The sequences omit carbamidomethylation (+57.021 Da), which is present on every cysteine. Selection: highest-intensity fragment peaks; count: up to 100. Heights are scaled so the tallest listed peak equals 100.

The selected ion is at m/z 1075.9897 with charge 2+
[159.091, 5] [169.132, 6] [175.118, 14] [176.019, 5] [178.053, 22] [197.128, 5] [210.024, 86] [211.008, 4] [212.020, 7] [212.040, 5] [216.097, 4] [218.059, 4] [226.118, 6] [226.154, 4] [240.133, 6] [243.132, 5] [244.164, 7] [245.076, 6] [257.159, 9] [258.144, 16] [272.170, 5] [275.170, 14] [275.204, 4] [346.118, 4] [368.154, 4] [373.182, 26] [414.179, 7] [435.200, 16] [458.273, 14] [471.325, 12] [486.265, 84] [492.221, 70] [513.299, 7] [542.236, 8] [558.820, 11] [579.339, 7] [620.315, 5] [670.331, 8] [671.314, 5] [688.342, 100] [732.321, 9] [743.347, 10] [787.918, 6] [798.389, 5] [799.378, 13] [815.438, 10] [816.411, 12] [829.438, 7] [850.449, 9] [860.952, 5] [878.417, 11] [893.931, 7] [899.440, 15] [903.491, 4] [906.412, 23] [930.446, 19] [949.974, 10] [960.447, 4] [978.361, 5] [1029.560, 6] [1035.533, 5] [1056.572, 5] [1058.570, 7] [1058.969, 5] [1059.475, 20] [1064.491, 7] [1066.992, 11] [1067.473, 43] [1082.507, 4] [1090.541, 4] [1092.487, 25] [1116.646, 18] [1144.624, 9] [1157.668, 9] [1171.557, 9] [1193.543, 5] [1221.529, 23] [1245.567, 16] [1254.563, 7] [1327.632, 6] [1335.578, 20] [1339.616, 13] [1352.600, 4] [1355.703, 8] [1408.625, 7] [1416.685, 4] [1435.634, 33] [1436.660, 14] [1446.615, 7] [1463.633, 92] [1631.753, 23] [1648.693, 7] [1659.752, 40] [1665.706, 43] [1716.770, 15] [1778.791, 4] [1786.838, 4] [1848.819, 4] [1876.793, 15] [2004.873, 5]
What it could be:
1. RSEIPCYWENQPVGCQK 99%
Modifications: only the fixed ones; Monoisotopic mass: 2149.9673 Da; Error: -1.2 ppm; Explained intensity: 67%; Protein match: Zinc finger CCCH domain-containing protein 11A (Zc3h11a, Q6NZF1); Protein's organism: Mus musculus; Neutral mass: 2149.965 Da; Stretches of unproven order: R1-E3, P5-C6, P12-V13
Ions assigned: y6 688.342; b11 1463.633; b4 486.265; y4 492.221; parent-NH3^2 1067.473; y13 1665.706; b13 1659.752; a11 1435.634; b3 373.182; b8 1092.487; b9 1221.529; b7 906.412; a13 1631.753; b10 1335.578; y9 1059.475; y8 930.446; y2-NH3 258.144; y10 1245.567; y3 435.200; b15 1876.793; b14 1716.770; a4 458.273; y2 275.170; a11 M+1 1436.660; y7-NH3 799.378; a7 878.417; b6 743.347; b11^2 732.321; y2-H2O 257.159; internal-PVGCQ 542.236; y11 1408.625; y13-NH3 1648.693; internal-PVGC 414.179; a8 1064.491; b11-NH3 1446.615; internal-PV-CO 169.132; internal-QP 226.118; b16 2004.873; y6-NH3 671.314; internal-PV 197.128; internal-EI 243.132; immonium W 159.091; a9 1193.543; a15 1848.819; y14 1778.791; internal-GC 218.059; internal-GCQ 346.118

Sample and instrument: Sample from Mus musculus. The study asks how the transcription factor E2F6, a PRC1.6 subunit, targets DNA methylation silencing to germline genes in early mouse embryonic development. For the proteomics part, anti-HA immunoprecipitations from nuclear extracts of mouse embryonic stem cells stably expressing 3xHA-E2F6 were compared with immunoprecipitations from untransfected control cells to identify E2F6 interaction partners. Sample details: strain: E14TG2a embryonic stem cells; material: nuclear extract; genotype: 3xHA-E2F6 expressing; treatment: anti-HA immunoprecipitation. Measured on Q Exactive Plus.